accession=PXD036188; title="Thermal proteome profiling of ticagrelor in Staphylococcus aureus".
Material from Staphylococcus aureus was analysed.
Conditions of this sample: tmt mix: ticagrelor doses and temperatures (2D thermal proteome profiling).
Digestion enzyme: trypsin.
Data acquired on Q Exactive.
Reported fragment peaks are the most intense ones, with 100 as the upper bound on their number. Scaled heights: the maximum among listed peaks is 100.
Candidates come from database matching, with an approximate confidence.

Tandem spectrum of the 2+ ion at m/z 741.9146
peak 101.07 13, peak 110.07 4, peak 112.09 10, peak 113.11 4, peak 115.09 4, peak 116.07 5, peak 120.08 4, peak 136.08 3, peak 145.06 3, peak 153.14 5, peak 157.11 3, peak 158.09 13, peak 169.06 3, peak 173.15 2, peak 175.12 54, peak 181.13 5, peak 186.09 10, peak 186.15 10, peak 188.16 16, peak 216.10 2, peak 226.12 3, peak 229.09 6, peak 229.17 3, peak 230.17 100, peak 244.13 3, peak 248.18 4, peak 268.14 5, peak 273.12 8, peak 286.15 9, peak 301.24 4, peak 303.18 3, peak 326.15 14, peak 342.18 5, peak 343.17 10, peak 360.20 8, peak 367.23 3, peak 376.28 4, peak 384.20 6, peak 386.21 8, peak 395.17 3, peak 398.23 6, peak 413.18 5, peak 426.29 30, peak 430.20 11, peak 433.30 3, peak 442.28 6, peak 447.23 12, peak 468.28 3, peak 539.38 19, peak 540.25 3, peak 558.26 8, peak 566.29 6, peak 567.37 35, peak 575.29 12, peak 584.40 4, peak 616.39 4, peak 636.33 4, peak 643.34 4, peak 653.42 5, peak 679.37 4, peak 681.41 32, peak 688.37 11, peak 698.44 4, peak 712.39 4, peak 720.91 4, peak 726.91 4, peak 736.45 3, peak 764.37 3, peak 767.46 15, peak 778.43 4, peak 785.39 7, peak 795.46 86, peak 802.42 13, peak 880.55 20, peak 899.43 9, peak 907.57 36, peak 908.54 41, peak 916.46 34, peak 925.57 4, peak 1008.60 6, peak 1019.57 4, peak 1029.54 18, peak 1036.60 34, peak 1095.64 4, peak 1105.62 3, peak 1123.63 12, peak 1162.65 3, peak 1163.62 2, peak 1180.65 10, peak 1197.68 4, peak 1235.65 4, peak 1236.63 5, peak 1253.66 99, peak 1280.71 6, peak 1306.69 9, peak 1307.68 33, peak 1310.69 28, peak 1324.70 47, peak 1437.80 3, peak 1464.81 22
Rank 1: (+229.16)-E(-18.01)LINNIQSGQR
Confidence: probable
Error: -0.5 ppm; Intensity explained: 60%; Bonds covered: 9 of 10; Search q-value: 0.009; Organism: Staphylococcus aureus
Fragment annotation: [(101.07, "Q immonium"), (112.09, "R-NH3 immonium"), (145.06, "int SG"), (157.11, "y1-H2O"), (158.09, "y1-NH3"), (175.12, "y1"), (186.09, "int GQ"), (216.10, "int QS"), (229.09, "int NN"), (230.17, "tag ion"), (273.12, "int QSG"), (286.15, "y2-NH3"), (303.18, "y2"), (342.18, "int INN"), (343.17, "y3-NH3"), (360.20, "y3"), (426.29, "a2"), (430.20, "y4-NH3"), (447.23, "y4"), (539.38, "a3"), (558.26, "y5-NH3"), (567.37, "b3"), (575.29, "y5"), (653.42, "a4"), (681.41, "b4"), (688.37, "y6"), (767.46, "a5"), (778.43, "b5-NH3"), (785.39, "y7-NH3"), (795.46, "b5"), (802.42, "y7"), (880.55, "a6"), (899.43, "y8-NH3"), (908.54, "b6"), (916.46, "y8"), (1008.60, "a7"), (1019.57, "b7-NH3"), (1029.54, "y9"), (1036.60, "b7"), (1095.64, "a8"), (1105.62, "b8-H2O"), (1123.63, "b8"), (1162.65, "b9-H2O"), (1163.62, "b9-NH3"), (1180.65, "b9")]